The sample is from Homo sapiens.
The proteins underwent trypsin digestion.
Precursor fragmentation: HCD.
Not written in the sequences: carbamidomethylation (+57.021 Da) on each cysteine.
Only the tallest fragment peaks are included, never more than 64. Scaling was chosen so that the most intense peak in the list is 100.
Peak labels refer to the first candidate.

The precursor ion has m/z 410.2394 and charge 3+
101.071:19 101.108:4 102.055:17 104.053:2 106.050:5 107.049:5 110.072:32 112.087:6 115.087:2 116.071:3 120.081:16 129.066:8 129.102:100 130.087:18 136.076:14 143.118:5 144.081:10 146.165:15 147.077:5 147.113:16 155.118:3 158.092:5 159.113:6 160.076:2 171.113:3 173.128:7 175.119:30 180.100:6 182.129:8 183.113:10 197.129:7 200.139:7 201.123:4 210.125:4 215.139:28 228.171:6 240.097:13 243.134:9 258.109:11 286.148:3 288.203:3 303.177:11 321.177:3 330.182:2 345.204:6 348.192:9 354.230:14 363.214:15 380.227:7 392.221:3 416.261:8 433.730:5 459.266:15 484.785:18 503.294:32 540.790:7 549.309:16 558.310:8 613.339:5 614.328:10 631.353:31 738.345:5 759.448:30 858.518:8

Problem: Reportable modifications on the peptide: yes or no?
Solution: The answer is no.

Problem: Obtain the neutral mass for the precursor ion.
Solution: Multiplying (m/z − 1.00728) by 3 gives a neutral mass of 1227.696 Da.

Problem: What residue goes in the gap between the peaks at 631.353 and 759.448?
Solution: Here the gap is 128.095, a match for lysine (K) with its residue mass of 128.095.

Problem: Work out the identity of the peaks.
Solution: 101.071 Q immonium; 101.108 K immonium; 102.055 E immonium; 112.087 R-NH3 immonium; 158.092 y1-NH3+; 175.119 y1+; 215.139 a2+; 243.134 b2+; 286.148 y2-NH3+; 303.177 y2+; 380.227 y6++; 416.261 y3+; 484.785 y8-H2O++; 503.294 y4+; 549.309 y9-H2O++; 558.310 y9++; 613.339 y5-H2O+; 614.328 y5-NH3+; 631.353 y5+; 759.448 y6+; 858.518 y7+

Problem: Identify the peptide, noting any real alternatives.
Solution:
  LEQVKQSLQR, 99%

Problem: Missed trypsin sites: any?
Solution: The enzyme failed to cut after K5, giving a count of 1.

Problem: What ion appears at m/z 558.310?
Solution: m/z 558.310: y9++, the last 9 residues (EQVKQSLQR), charge 2+.

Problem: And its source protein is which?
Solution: DDB1- and CUL4-associated factor 1 (DCAF1, Q9Y4B6), residues 536 to 545.